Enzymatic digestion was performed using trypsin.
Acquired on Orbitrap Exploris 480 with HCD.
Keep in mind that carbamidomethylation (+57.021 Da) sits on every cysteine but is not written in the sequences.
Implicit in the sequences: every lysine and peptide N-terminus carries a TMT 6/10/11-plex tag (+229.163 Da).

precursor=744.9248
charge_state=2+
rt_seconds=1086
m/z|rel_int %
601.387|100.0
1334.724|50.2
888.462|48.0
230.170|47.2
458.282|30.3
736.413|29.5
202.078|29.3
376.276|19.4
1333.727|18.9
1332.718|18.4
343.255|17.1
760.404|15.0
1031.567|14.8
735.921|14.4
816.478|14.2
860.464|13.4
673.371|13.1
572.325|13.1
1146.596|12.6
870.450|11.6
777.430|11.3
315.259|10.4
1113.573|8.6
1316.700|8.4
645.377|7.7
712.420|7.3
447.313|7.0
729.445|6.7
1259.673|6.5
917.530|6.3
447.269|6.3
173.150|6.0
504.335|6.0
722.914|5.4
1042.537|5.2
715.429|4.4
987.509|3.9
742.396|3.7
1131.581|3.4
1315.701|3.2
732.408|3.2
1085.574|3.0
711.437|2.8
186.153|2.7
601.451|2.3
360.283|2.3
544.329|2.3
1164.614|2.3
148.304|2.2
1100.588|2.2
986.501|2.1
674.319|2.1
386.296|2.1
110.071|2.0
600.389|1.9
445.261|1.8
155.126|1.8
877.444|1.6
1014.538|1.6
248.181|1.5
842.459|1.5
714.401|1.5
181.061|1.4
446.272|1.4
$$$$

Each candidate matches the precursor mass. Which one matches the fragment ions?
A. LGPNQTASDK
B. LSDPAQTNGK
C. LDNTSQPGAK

C (LDNTSQPGAK). Matching b and y ions: 4 for A, 4 for B and 17 for C.

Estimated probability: 0.99
Explained peaks: 230.170 -> intact tag, 315.259 -> a1+, 343.255 -> b1+, 376.276 -> y1+, 447.313 -> y2+, 458.282 -> b2+, 504.335 -> y3+, 544.329 -> a3+, 572.325 -> b3+, 601.387 -> y4+, 645.377 -> a4+, 673.371 -> b4+, 712.420 -> y5-NH3+, 729.445 -> y5+, 732.408 -> a5+, 735.921 -> precursor-H2O++, 736.413 -> precursor-NH3++, 742.396 -> b5-H2O+, 760.404 -> b5+, 816.478 -> y6+, 860.464 -> a6+, 870.450 -> b6-H2O+, 888.462 -> b6+, 917.530 -> y7+, 1014.538 -> y8-NH3+, 1031.567 -> y8+, 1042.537 -> b8+, 1085.574 -> a9+, 1113.573 -> b9+, 1146.596 -> y9+